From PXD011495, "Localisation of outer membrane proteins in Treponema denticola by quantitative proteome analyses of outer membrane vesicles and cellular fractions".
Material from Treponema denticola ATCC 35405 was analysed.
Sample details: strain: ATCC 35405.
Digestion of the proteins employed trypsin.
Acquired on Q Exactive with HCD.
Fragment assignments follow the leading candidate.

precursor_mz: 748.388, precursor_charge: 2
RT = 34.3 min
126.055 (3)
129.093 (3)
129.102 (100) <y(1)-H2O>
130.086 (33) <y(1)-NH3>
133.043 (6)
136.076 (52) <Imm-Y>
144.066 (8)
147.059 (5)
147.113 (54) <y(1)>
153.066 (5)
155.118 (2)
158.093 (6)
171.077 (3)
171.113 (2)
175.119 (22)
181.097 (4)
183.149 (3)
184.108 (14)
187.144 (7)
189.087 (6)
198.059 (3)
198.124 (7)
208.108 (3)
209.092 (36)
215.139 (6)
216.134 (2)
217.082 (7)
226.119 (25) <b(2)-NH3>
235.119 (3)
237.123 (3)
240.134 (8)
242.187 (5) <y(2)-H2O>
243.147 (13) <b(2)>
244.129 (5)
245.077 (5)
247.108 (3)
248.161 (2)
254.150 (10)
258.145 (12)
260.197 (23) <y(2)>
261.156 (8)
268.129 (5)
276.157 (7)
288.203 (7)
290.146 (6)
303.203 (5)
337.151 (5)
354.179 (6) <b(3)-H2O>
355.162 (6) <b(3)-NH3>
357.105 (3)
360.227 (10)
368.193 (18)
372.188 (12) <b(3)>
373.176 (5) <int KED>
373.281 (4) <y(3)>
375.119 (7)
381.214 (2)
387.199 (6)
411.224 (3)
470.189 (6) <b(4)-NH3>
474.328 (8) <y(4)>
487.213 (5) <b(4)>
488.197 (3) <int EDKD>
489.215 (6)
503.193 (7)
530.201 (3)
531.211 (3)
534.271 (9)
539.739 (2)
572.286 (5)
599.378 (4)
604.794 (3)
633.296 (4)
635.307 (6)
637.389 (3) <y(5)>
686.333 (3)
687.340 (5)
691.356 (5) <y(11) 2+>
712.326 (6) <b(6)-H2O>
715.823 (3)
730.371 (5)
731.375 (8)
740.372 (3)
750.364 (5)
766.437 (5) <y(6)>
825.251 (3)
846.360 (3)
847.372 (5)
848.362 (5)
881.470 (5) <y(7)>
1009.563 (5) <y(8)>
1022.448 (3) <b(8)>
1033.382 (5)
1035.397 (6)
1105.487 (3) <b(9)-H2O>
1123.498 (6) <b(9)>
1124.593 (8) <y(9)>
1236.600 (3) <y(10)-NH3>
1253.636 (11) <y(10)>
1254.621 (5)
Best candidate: NKEDKDEYTLLK
Est. probability: 0.99
Molecular formula: C65H106N16O24
Theoretical neutral mass: 1494.7566 Da
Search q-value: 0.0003
Protein: DNA-directed RNA polymerase subunit beta (rpoB, Q73JJ7)
Residues: 699-710
Species: Treponema denticola
Observed mass: 1494.761 Da
Stretches of unproven order: none